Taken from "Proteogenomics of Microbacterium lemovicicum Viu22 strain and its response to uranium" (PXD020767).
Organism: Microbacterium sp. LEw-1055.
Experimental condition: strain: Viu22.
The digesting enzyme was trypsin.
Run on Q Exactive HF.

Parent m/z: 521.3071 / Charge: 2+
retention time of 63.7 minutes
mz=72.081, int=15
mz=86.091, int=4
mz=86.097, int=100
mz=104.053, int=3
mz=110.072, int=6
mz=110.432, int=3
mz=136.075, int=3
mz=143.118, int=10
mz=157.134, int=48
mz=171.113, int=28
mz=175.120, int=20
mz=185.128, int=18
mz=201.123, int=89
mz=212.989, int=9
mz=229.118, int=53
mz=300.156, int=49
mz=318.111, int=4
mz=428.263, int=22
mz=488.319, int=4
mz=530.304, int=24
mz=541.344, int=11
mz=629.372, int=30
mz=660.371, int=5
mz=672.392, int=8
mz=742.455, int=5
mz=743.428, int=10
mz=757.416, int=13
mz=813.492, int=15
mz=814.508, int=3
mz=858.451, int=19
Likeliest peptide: DIAIVGQGLR (almost certain, 99%)
Modified residues: none | Monoisotopic mass: 1040.5978 Da | Mass error: +1.7 ppm | Share of listed intensity explained: 80%
Ions assigned: 86.097 = imm L/I, 201.123 = a2, 229.118 = b2, 300.156 = b3, 157.134 = int. IA-CO, 629.372 = y6, 171.113 = int. GL, 530.304 = y5, 175.120 = y1, 185.128 = int. IA, 72.081 = imm V, 813.492 = y8, 143.118 = int. GL-CO, 742.455 = y7